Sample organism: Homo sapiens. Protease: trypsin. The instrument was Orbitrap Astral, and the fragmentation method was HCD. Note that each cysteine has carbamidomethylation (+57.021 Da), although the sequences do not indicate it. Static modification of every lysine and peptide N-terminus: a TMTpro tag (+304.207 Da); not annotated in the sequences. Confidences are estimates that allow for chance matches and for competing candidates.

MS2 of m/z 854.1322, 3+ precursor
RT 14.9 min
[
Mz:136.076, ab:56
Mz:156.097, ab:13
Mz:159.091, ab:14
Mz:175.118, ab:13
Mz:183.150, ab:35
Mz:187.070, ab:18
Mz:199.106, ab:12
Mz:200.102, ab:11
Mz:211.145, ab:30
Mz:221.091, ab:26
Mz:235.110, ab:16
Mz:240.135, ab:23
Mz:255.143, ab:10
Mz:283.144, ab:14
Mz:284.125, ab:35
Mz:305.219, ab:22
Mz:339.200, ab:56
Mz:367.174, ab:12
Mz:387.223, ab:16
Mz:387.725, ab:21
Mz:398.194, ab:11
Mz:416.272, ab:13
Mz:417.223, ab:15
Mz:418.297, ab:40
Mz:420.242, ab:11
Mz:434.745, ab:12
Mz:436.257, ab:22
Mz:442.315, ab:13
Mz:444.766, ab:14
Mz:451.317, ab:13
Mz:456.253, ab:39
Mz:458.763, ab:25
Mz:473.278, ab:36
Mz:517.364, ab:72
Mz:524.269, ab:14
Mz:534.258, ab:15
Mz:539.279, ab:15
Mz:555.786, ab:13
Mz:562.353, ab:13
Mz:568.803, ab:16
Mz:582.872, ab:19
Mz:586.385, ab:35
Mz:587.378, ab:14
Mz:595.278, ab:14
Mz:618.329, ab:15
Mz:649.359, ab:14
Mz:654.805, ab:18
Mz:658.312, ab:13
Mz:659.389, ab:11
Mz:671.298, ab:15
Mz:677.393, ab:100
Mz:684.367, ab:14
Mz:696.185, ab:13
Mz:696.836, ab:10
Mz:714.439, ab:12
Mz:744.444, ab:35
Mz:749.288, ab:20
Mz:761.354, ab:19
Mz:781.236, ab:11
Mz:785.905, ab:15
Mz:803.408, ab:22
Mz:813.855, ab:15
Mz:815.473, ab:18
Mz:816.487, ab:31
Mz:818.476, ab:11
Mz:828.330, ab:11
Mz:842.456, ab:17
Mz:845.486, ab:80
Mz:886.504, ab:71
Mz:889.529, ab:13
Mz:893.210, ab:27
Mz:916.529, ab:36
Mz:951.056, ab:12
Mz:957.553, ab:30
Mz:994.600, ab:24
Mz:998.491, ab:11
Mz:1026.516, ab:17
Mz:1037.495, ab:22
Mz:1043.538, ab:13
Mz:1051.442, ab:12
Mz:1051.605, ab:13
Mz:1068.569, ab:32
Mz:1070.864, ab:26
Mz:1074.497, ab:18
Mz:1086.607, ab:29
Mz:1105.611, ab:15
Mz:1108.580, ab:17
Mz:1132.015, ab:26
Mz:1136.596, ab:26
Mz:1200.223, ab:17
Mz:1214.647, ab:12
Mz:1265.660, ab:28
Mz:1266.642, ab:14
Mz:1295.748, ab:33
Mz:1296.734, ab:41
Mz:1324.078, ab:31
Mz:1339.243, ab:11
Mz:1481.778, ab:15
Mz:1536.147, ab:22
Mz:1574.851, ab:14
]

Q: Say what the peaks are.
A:
136.076 immonium Y
175.118 y1
200.102 int. GAA
240.135 int. PAA
284.125 int. GEP
339.200 int. PLQ
418.297 b1
456.253 y5-NH3
473.278 y5
517.364 b2
659.389 b3-H2O
677.393 b3
744.444 y8
815.473 y9
845.486 b5
886.504 y10
916.529 b6
957.553 y11
1068.569 y12-NH3
1136.596 b8
1265.660 b9
1295.748 y14
1481.778 y16

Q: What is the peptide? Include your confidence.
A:
1. LVCPAAYGEPLQAAASALGAAVR, 0.99

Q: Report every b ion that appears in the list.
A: b1, b2, b3, b5, b6, b8 and b9.

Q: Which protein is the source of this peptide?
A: 40-kDa huntingtin-associated protein (F8A1, P23610), residues 108 to 130.

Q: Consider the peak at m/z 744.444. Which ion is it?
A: The peak at m/z 744.444 is the ion y8, which here means the last 8 residues (SALGAAVR), charge 1+.